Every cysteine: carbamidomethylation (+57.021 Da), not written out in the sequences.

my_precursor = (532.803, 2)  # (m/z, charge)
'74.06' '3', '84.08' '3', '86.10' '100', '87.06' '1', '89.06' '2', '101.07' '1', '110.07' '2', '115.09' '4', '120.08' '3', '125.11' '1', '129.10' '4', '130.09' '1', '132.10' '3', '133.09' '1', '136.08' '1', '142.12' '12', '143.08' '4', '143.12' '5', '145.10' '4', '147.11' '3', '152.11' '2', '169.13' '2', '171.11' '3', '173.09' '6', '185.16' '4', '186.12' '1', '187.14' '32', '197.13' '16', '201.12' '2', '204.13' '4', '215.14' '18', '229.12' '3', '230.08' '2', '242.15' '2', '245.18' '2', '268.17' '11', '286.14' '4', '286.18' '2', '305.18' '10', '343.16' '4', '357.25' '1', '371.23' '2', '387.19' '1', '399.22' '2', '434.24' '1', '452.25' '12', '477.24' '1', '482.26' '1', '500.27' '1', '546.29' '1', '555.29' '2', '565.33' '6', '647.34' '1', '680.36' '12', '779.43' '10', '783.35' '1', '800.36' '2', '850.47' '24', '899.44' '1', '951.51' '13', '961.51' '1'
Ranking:
#1 ITAVDIFTGK [secure, 99%]
Chemical formula: C49H81N11O15; Calculated monoisotopic mass: 1063.5914 Da; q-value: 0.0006; Organism: Giardia intestinalis
Peak assignments:
mz,ion
86.10,imm L/I
187.14,a2
850.47,y8
215.14,b2
197.13,b2-H2O
951.51,y9
680.36,y6
452.25,y4
268.17,b3-H2O
305.18,y3
779.43,y7
565.33,y5
173.09,int. TA
143.12,int. AV-CO
145.10,int. TA-CO
286.14,int. AVD
204.13,y2
129.10,y1-H2O
120.08,imm F
74.06,imm T
84.08,imm K-NH3
171.11,int. AV
147.11,y1
229.12,int. DI
201.12,int. DI-CO
399.22,int. AVDI
286.18,b3
130.09,y1-NH3
482.26,b5-H2O
387.19,int. TAVD
434.24,y4-H2O
500.27,b5
477.24,int. DIFT
186.12,y2-H2O

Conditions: Origin (species): Giardia lamblia ATCC 50803. The sample: material: trophozoite cells; medium: TYI-S-33; strain: WB-C6; genotype: parental, metronidazole sensitive. The proteins were cleaved with trypsin. Instrument: Q Exactive Plus, HCD.